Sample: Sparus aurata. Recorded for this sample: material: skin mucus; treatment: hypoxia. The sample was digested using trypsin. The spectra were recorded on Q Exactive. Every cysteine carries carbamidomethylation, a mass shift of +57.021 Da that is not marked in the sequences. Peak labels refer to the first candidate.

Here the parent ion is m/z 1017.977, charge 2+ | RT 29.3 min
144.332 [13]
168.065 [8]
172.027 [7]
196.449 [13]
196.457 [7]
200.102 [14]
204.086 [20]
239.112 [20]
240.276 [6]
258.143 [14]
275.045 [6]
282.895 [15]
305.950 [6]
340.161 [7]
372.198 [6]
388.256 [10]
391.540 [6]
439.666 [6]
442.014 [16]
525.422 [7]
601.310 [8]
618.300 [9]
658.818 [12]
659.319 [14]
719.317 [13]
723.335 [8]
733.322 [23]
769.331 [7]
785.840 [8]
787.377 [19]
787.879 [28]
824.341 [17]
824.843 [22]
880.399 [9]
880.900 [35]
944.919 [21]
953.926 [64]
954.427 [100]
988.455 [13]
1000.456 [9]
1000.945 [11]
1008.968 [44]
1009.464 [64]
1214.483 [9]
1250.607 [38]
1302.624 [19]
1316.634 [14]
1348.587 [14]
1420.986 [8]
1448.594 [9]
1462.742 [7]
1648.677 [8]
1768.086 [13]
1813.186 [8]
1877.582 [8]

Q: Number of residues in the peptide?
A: It contains 17 residues.

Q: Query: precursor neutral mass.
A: 2033.939 Da, the result of (m/z minus 1.00728) times 2.

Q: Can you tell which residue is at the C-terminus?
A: Residue: lysine (K).

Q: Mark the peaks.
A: 200.102 [b2], 258.143 [y2-H2O], 601.310 [b10++], 618.300 [b5], 658.818 [b11++], 659.319 [b11++ isotope], 719.317 [y6], 723.335 [b12++], 733.322 [b6], 880.399 [b15++], 944.919 [b16++], 1008.968 [precursor-H2O++], 1009.464 [precursor-NH3++], 1302.624 [y11], 1316.634 [b11]

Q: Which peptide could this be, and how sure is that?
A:
1) AQFDRDLQARDEQGEEK, 0.99

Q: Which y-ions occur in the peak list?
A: y6 and y11.

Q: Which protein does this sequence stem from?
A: Myosin, heavy chain 10, non-muscle (LOC115583506, A0A671TI80), residues 1604 to 1620; number of other genes with the same peptide: 1.

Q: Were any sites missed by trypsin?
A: 2 missed: after R5 and R10.